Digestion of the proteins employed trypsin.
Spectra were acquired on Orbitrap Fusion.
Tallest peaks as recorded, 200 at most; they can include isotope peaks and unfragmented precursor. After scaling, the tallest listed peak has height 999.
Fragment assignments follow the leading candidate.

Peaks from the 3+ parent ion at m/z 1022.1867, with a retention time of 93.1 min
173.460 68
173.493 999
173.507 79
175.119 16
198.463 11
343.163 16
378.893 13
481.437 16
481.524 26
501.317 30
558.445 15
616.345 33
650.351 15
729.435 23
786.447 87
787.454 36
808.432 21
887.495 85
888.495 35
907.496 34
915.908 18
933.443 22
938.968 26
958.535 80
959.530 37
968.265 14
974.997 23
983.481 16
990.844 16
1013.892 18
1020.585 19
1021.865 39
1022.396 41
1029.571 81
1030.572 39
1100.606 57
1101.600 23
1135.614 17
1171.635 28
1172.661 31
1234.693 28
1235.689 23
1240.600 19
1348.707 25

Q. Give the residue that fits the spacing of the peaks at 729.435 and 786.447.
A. Measured gap 57.012 versus residue mass 57.021: a match to glycine (G).

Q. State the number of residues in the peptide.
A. Number of residues: 30.

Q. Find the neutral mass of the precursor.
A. Multiplying (m/z − 1.00728) by 3 gives a neutral mass of 3063.538 Da.

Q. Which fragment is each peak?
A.
* 175.119 = y1
* 343.163 = int(VNE)
* 501.317 = y4
* 616.345 = y5
* 650.351 = b6
* 729.435 = y6
* 786.447 = y7
* 787.454 = y7 13C
* 808.432 = b8
* 887.495 = y8
* 888.495 = y8 13C
* 907.496 = b9
* 938.968 = b18-NH3++
* 958.535 = y9
* 959.530 = y9 13C
* 1020.585 = b10
* 1029.571 = y10
* 1030.572 = y10 13C
* 1100.606 = y11
* 1101.600 = y11 13C
* 1135.614 = b11
* 1171.635 = y12
* 1234.693 = b12
* 1235.689 = b12 13C
* 1348.707 = b13

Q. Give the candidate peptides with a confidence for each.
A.
- VSQVVHSAVLDVNEEGTEAAAATGIDINVR (prob. 0.99)

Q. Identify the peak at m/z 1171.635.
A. At m/z 1171.635 the ion is y12, which denotes the last 12 residues (AAAATGIDINVR), charge 1+.